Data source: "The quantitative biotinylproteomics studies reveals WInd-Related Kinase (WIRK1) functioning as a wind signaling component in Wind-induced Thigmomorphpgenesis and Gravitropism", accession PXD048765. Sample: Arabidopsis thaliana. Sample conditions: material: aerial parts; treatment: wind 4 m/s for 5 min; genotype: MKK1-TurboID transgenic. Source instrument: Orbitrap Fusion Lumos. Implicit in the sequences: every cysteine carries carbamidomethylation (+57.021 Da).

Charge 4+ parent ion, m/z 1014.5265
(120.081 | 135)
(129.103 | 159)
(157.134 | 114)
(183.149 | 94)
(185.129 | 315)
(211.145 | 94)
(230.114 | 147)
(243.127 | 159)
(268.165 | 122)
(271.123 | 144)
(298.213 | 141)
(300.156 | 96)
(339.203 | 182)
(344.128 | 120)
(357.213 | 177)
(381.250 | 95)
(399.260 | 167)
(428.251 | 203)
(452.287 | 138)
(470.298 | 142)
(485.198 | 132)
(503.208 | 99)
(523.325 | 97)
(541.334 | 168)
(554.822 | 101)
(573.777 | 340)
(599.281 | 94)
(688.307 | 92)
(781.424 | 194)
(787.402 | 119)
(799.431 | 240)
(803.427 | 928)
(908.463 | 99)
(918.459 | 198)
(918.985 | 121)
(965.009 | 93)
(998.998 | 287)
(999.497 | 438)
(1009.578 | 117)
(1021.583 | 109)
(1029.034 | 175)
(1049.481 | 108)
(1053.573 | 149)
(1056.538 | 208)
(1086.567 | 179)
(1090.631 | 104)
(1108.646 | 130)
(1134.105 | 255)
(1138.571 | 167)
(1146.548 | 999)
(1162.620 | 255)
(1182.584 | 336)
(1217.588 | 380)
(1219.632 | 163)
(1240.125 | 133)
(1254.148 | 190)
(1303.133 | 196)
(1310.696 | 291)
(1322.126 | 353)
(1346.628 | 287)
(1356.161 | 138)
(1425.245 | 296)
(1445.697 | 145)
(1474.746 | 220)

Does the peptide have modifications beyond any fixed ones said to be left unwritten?
Yes, the peptide carries phosphorylation on S16.

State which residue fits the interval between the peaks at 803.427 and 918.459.
Taking the difference yields 115.032, in agreement with aspartate (D), residue mass 115.027.

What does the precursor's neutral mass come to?
4054.077 Da, found by subtracting 1.00728 from the m/z and multiplying the difference by 4.

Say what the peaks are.
803.427 [y_7], 918.459 [y_8], 1146.548 [y_10], 573.777 [y_10++], 1217.588 [y_11], 1346.628 [y_12], 1445.697 [y_13], 787.402 [y_14++], 908.463 [y_16++], 965.009 [y_17++], 1029.034 [y_19++], 1134.105 [y_21++], 1162.620 [y_22++], 1219.632 [y_23++], 1303.133 [y_24++], 185.129 [b_2], 298.213 [b_3], 399.260 [b_4], 470.298 [b_5], 541.334 [b_6], 799.431 [b_9], 1009.578 [b_11], 1108.646 [b_12], 1254.148 [y_24-H3PO4++], 1310.696 [y_25-H3PO4++], 1425.245 [y_27-H3PO4++], 381.250 [b_4-H2O], 452.287 [b_5-H2O], 523.325 [b_6-H2O], 781.424 [b_9-H2O], 1090.631 [b_12-H2O], 157.134 [a_2], 183.149 [int(PL-CO)], 211.145 [int(PL)], 230.114 [int(TQ)], 268.165 [int(GPL)], 300.156 [int(VEA)], 339.203 [int(PLGA)], 344.128 [int(PMD)], 357.213 [int(EKV)], 428.251 [int(KVEA)]

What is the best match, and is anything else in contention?
LALTAAGSNPLVTQLS(+79.97)NGPLGALLEKVEAPMDPTTELSR
Confidence: near certain
Other contenders: none found

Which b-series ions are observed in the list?
b2, b3, b4, b5, b6, b9, b11 and b12.